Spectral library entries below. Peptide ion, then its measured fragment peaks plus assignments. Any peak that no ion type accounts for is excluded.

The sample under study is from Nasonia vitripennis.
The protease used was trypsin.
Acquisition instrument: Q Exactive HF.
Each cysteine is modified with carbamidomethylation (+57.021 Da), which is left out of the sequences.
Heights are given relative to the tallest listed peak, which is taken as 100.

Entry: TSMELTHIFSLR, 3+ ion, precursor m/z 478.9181
| 522.302 | 100 | (y4)
| 161.092 | 97 | (a2)
| 635.387 | 85 | (y5)
| 120.081 | 79 | (imm. F)
| 873.493 | 65 | (y7)
| 772.445 | 64 | (y6)
| 386.726 | 55 | (y6²⁺)
| 189.087 | 53 | (b2)
| 175.119 | 50 | (y1)
| 104.053 | 48 | (imm. M)
| 110.071 | 47 | (imm. H)
| 623.833 | 39 | (y10²⁺)
| 558.313 | 34 | (y9²⁺)
| 549.308 | 33 | (y9-H2O²⁺)
| 437.249 | 32 | (y7²⁺)
| 493.790 | 28 | (y8²⁺)
| 986.578 | 26 | (y8)
| 375.234 | 25 | (y3)
| 667.348 | 22 | (y11²⁺)
| 348.122 | 19 | (internal SME)
| 1115.619 | 19 | (y9)
| 352.197 | 13 | (internal LTH)
Match probability: 0.99

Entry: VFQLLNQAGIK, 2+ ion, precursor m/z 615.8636
| 219.149 | 100 | (a2)
| 86.097 | 89 | (imm. L/I)
| 120.081 | 85 | (imm. F)
| 856.522 | 83 | (y8)
| 743.439 | 82 | (y7)
| 630.356 | 58 | (y6)
| 101.071 | 53 | (imm. Q)
| 375.201 | 52 | (b3)
| 984.582 | 42 | (y9)
| 247.143 | 39 | (b2)
| 276.133 | 36 | (internal FQ)
| 967.559 | 33 | (y9-NH3)
| 147.113 | 25 | (y1)
| 388.256 | 21 | (y4)
| 317.218 | 19 | (y3)
| 199.180 | 17 | (internal LL-CO)
| 129.102 | 17 | (y1-H2O)
| 227.175 | 12 | (internal LL)
| 389.217 | 11 | (internal FQL)
| 214.155 | 11 | (internal QL-CO)
| 516.313 | 11 | (y5)
| 228.134 | 10 | (internal LN)
| 130.086 | 10 | (y1-NH3)
| 242.150 | 10 | (internal QL)
| 488.283 | 10 | (b4)
| 171.113 | 9 | (internal GI)
| 371.167 | 4 | (internal NQAG)
Match probability: 0.99

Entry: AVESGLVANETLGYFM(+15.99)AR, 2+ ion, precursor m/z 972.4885
| 1288.601 | 100 | (y11)
| 1224.603 | 65 | (b13-NH3)
| 175.119 | 58 | (y1)
| 557.292 | 55 | (b6)
| 1217.558 | 50 | (y10)
| 1387.672 | 46 | (y12)
| 136.075 | 45 | (imm. Y)
| 760.340 | 42 | (y6)
| 974.475 | 39 | (y8)
| 873.423 | 31 | (y7)
| 143.117 | 29 | (a2)
| 1103.515 | 25 | (y9)
| 171.112 | 25 | (b2)
| 539.278 | 23 | (b6-H2O)
| 540.262 | 22 | (y4)
| 956.472 | 21 | (y8-H2O)
| 444.206 | 19 | (b5)
| 529.293 | 17 | (a6)
Match probability: 0.90